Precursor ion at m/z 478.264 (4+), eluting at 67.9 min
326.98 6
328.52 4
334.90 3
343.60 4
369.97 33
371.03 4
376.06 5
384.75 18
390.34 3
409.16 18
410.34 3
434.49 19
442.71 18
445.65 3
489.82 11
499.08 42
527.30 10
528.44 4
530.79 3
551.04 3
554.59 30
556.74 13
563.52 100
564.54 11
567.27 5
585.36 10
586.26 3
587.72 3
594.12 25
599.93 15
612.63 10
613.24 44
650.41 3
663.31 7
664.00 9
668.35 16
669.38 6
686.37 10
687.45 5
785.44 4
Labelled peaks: 390.34 y3 +NTR; 527.30 y4 +H; 434.49 y7++ +VLK; 499.08 y8++ +E; 563.52 y9++ +E; 613.24 y10++ +V; 409.16 y10+++; 663.31 y11++ +T; 442.71 y11+++; 556.74 y14+++ +KTI; 599.93 y15+++ +E; 585.36 b5; 686.37 b6 +T; 785.44 b7 +V; 489.82 y8-H2O++; 567.27 b5-H2O; 668.35 b6-H2O; 528.44 y4 M+1; 586.26 b5 M+1; 687.45 b6 M+1
Rank 1: (+42.01)-AEKTITVEEVLKHNTR (99%)
Modified residues: acetylation on the N-terminus | Elemental formula: C82H140N24O28 | Theoretical neutral mass: 1909.0269 Da | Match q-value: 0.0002 | Protein match: Probable cytochrome b5 2 (oca8, Q9USM6) | Location: 2-17 | Protein's organism: Schizosaccharomyces pombe | Order taken from the database: K3-I5, V10-K12, N14-R16

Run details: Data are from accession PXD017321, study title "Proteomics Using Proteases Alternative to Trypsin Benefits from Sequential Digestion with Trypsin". Biological source: Schizosaccharomyces pombe OY26. The study compares proteases alternative to trypsin (elastase, AspN, GluC, chymotrypsin, proteinase K), alone or in sequential digestion with trypsin, for protein identification and sequence coverage in fission yeast whole cell lysates. The runs deposited here are replicate digests of one lysate with AspN or GluC. Recorded for this sample: strain: oy26; material: whole cell lysate; extract: in-gel digest with AspN. Proteins were subjected to digestion with Asp-N. Fragmentation by CID; spectra measured on LTQ Orbitrap Elite. The fragment scans are low resolution (about ±0.5 m/z).